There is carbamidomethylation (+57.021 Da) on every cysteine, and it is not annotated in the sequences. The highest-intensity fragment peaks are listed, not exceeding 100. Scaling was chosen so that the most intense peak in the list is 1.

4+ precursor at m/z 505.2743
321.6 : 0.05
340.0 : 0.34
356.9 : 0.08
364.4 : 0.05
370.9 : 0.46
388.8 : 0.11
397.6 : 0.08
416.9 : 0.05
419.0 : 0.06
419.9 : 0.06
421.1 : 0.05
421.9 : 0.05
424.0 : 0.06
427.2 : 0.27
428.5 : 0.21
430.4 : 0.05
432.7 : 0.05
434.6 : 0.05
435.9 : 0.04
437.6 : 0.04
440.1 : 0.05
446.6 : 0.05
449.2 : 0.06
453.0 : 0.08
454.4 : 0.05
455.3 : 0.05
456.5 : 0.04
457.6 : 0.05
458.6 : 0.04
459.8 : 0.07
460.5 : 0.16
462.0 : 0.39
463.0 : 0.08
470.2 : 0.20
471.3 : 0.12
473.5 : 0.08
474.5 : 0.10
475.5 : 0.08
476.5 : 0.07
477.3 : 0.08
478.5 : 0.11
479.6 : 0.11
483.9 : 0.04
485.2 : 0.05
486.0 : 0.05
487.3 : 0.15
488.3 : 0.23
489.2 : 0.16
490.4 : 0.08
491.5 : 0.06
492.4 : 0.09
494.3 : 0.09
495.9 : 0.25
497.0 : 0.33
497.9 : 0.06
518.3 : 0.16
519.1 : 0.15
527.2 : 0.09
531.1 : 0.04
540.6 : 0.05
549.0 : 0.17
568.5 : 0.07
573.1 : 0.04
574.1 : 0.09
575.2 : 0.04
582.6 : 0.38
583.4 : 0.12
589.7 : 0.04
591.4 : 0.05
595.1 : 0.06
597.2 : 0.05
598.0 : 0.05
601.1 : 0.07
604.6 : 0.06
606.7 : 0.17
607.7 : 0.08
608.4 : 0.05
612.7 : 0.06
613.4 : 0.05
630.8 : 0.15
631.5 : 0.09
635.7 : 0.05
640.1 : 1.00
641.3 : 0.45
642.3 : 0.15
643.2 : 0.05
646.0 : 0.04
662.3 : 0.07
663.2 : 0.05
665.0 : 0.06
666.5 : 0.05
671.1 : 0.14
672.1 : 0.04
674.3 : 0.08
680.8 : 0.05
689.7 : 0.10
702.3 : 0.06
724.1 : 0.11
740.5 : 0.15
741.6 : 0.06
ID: HLIYNVDQLEDPHLALK, probability 0.95
Mods: none
Precursor error: +2.4 ppm
Intensity explained: 34%
Bonds covered: 7 of 16
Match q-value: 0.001
From protein: Mitochondrial_RNA_binding_protein_-_putative (LINF_230015400, A0A6L0XE46)
Position in protein: 239-255
Taxon: Leishmania infantum
Residues the ladder does not order: H1-Y4, E10-D11, P12-K17
Fragment matches:
m/z 340.0: y6^2 or y9-H2O^3
m/z 370.9: b6^2
m/z 428.5: b7^2
m/z 462.0: y8^2
m/z 492.4: b8^2
m/z 518.3: y9^2
m/z 527.2: b4
m/z 549.0: b9^2
m/z 582.6: y10^2
m/z 640.1: y11^2
m/z 671.1: b11^2
m/z 689.7: y12^2
m/z 740.5: b6
m/z 741.6: b6 M+1

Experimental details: Biological source: Leishmania infantum. Affinity purification–mass spectrometry was used to define the interactomes of the Cullin-1-RING ligase components SKP1 and CUL1 in Leishmania infantum promastigotes. Lines expressing endogenously tagged 3xmyc-mCherry::SKP1 or 3xmyc-mCherry::CUL1 (three replicates each) were immunoprecipitated with anti-myc beads and compared to the untagged parental Cas9 T7 line (two replicates) as a negative control. The protease here was trypsin. Measured on LTQ Orbitrap Velos (CID). The fragment scans are low resolution (about ±0.5 m/z).